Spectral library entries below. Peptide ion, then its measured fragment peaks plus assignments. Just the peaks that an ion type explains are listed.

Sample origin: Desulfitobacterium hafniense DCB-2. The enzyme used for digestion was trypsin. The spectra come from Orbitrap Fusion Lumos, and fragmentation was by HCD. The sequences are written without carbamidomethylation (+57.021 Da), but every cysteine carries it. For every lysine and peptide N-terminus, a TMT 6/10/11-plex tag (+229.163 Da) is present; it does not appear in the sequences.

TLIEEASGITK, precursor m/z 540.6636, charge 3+
102.06	142	imm(E)
143.12	78	internal GI-CO
145.06	15	internal SG
171.11	14	internal GI
215.14	26	internal IT
230.17	176	whole tag
239.17	13	y2 2+
241.08	64	internal EE-H2O
243.14	16	internal IE
259.09	67	internal EE
287.19	15	y3-NH3 2+
303.23	19	a1
315.21	20	y4-H2O 2+
331.22	95	b1
376.28	336	y1
416.31	41	a2
426.29	20	b2-H2O
444.31	321	b2
459.32	21	y2-H2O
477.33	999	y2
529.40	44	a3
557.39	476	b3
590.41	119	y3
629.42	14	y4-H2O
647.43	241	y4
658.44	57	a4
686.43	549	b4
716.46	21	y5-H2O
734.47	141	y5
787.48	85	a5
797.47	34	b5-H2O
805.50	33	y6
815.48	475	b5
858.52	24	a6
886.51	122	b6
945.55	18	a7
955.54	32	b7-H2O
973.55	71	b7
1012.56	85	b8-H2O
1030.57	134	b8
Posterior probability: 0.99

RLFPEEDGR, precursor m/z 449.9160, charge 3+
102.06	50	imm(E)
112.09	62	imm(R-NH3)
120.08	463	imm(F)
158.09	151	y1-NH3
175.12	138	y1
193.64	260	b1 2+
199.11	95	internal PE-CO
215.12	100	y2-NH3
227.10	123	internal PE
230.17	72	whole tag
232.14	999	y2
250.18	48	b2 2+
323.72	85	b3 2+
330.14	40	y3-NH3
347.17	146	y3
351.66	90	y6 2+
356.15	69	internal PEE
372.25	56	b4 2+
386.28	79	b1
436.77	160	b5 2+
458.20	50	y4-H2O
471.18	85	internal PEED
476.21	225	y4
482.33	520	b2-NH3
501.29	96	b6 2+
558.80	270	b7 2+
587.25	113	y5-H2O
587.32	37	b8 2+
605.26	286	y5
618.43	50	a3
629.40	379	b3-NH3
646.43	54	b3
685.29	35	y6-NH3
702.31	492	y6
849.38	64	y7
855.50	38	b5-NH3
962.47	76	y8
Posterior probability: 0.99

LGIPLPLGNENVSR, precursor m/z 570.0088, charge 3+
175.12	86	y1
183.15	203	internal IP-CO
211.15	58	internal IP
230.17	338	whole tag
343.26	125	b1
400.28	290	b2
475.27	94	y4
485.37	136	a3
493.26	78	y9 2+
513.36	999	b3
604.31	63	y5
695.51	148	a5
723.50	295	b5
775.38	460	y7
888.46	261	y8
985.51	394	y9
Posterior probability: 0.99

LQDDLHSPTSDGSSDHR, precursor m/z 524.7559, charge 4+
110.07	524	imm(H)
156.59	66	y2 2+
157.06	30	internal SS-H2O
157.10	53	internal SP-CO
158.09	29	y1-NH3
171.11	63	internal PT-CO
175.07	26	internal SS
175.12	266	y1
185.09	37	internal SP
199.11	40	internal PT
203.07	35	internal SD
214.11	28	y3 2+
225.10	103	internal HS
230.17	92	whole tag
248.62	29	y4-H2O 2+
251.15	71	internal LH
257.62	73	y4 2+
268.13	54	internal SPT-H2O
286.14	26	internal SPT
294.17	62	y2-H2O
295.15	50	y2-NH3
301.14	66	y5 2+
312.18	992	y2
315.26	39	a1
329.65	44	y6 2+
338.19	45	internal LHS
343.26	117	b1
401.17	43	internal PTSD
427.21	89	y3
471.32	87	b2
476.26	155	b6 2+
496.23	28	y4-H2O
510.77	67	b7-H2O 2+
514.24	199	y4
519.78	180	b7 2+
568.31	45	b8 2+
569.32	29	b3-NH3
586.35	172	b3
601.27	101	y5
609.83	61	b9-H2O 2+
640.29	37	y6-H2O
653.34	31	b10-H2O 2+
658.30	185	y6
701.37	999	b4
773.32	89	y7
786.46	72	a5
814.46	535	b5
842.35	42	y8-H2O
860.36	100	y8
923.52	45	a6
943.39	46	y9-H2O
951.52	105	b6
961.40	75	y9
1038.55	74	b7
Posterior probability: 0.99

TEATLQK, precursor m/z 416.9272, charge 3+
101.07	40	imm(Q)
230.17	400	whole tag
242.15	14	internal LQ
244.16	107	y2-NH3 2+
303.23	63	a1
331.22	203	b1
359.25	25	y1-NH3
376.28	941	y1
432.27	181	a2
442.26	40	b2-H2O
460.27	999	b2
486.33	89	y2-H2O
487.31	506	y2-NH3
503.31	225	a3
504.34	746	y2
513.29	24	b3-H2O
531.30	829	b3
600.40	14	y3-NH3
604.36	230	a4
614.34	482	b4-H2O
617.43	100	y3
632.35	474	b4
717.44	22	a5
727.43	17	b5-H2O
745.44	16	b5
Posterior probability: 0.99

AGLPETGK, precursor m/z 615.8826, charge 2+
199.11	27	internal PE-CO
227.10	50	internal PE
230.17	582	whole tag
273.21	122	a1
301.21	194	b1
328.15	22	internal PET
330.24	71	a2
358.23	555	b2
376.28	90	y1
380.73	17	y5 2+
385.18	13	internal PETG
433.30	161	y2
443.32	516	a3
471.32	526	b3
534.35	249	y3
568.37	12	b4
606.88	19	prec-H2O 2+
645.38	18	y4-H2O
663.39	77	y4
669.42	48	a5
697.41	110	b5
742.44	43	y5-H2O
760.45	999	y5
770.47	16	a6
798.46	50	b6
855.49	28	b7
873.53	30	y6
930.55	177	y7
Posterior probability: 0.99